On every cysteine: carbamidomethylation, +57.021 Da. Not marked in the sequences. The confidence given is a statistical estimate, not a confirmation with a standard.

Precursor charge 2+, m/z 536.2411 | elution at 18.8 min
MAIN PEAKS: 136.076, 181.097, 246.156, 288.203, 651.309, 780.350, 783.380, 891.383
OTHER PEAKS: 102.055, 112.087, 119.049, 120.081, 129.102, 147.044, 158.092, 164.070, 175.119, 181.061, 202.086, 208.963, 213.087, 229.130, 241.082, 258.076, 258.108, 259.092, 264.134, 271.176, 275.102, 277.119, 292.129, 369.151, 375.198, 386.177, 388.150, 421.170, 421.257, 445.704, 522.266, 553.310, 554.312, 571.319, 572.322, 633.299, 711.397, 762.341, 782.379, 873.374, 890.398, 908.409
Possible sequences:
#1 YQEEFEAR 99%
Mods: none
Elemental formula: C47H66N12O17
Theoretical neutral mass: 1070.4669 Da
Intensity explained: 70%
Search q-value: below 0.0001
Protein match: Heat shock protein beta-3 (HSPB3, Q12988)
Protein positions: 16-23
Peak assignments: 136.076: immonium Y, 780.350: y6+, 891.383: y7-NH3+, 246.156: y2+, 651.309: y5+, 522.266: y4+, 292.129: b2+, 175.119: y1+, 445.704: y7-H2O++, 908.409: y7+, 275.102: b2-NH3+, 762.341: y6-H2O+, 375.198: y3+, 120.081: immonium F, 241.082: int EE-H2O, 633.299: y5-H2O+, 277.119: int EF, 158.092: y1-NH3+, 890.398: y7-H2O+, 229.130: y2-NH3+, 102.055: immonium E, 258.108: int QE, 264.134: a2+, 259.092: int EE, 421.170: b3+, 112.087: immonium R-NH3

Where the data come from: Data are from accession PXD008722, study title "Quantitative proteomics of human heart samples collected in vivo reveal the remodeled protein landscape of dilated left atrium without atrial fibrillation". Sample: Homo sapiens. Digestion: trypsin. MS/MS on Q Exactive, fragmentation by HCD.